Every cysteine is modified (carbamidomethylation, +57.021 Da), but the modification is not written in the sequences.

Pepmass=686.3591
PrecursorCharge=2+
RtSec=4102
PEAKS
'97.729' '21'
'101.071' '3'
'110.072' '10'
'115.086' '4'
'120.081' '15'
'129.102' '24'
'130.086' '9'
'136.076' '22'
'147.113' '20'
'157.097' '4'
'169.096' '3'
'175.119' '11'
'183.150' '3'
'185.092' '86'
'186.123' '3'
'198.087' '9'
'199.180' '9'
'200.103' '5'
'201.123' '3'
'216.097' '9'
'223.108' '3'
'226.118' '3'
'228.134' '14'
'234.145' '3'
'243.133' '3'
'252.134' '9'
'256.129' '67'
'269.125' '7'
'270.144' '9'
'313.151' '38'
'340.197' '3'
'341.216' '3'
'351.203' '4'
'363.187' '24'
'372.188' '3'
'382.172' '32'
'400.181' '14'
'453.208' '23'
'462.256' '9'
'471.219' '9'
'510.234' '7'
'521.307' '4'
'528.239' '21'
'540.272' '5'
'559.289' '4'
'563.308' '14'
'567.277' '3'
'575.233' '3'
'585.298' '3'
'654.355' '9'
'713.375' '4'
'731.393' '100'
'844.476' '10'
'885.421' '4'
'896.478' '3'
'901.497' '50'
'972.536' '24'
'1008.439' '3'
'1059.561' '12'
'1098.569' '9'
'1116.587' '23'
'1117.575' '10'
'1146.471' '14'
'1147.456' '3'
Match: [Acetyl]-AAAGSAGLPATVSEK, high
PTMs: acetylation on the N-terminus
Chemical formula: C58H98N16O22
Calculated monoisotopic mass: 1370.7042 Da
Mass error: -0.4 ppm
Share of listed intensity explained: 77%
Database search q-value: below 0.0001
Protein match: Ran-binding protein 6 (Ranbp6, Q8BIV3)
Protein positions: 2-16
Residues whose order the peaks leave open: A1-A2, P9-A10, S13-E14
Fragment ions: y1-H2O (129.10) | y1-NH3 (130.09) | y1 (147.11) | a2 (157.10) | int PA (169.10) | b2 (185.09) | int AGS-H2O (198.09) | int AAG (200.10) | int TV (201.12) | int AGS (216.10) | a3 (228.13) | int PAT-H2O (252.13) | b3 (256.13) | int PAT (270.14) | b4 (313.15) | y3 (363.19) | a5 (372.19) | b5-H2O (382.17) | b5 (400.18) | b6-H2O (453.21) | y4 (462.26) | b6 (471.22) | b7-H2O (510.23) | b7 (528.24) | y5 (563.31) | y7 (731.39) | y8 (844.48) | y9 (901.50) | y10 (972.54) | y11 (1059.56) | y12-H2O (1098.57) | y12 (1116.59)

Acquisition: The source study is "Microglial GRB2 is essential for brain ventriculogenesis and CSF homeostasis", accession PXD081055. The material is from Mus musculus. Sample conditions: material: whole brain; genotype: microglia-specific Grb2 knockout (Cx3cr1-Cre Grb2 fl/fl); health: hydrocephalus. Cleaved with trypsin. The peptide ions were fragmented by HCD; the mass spectrometer was Q Exactive Plus.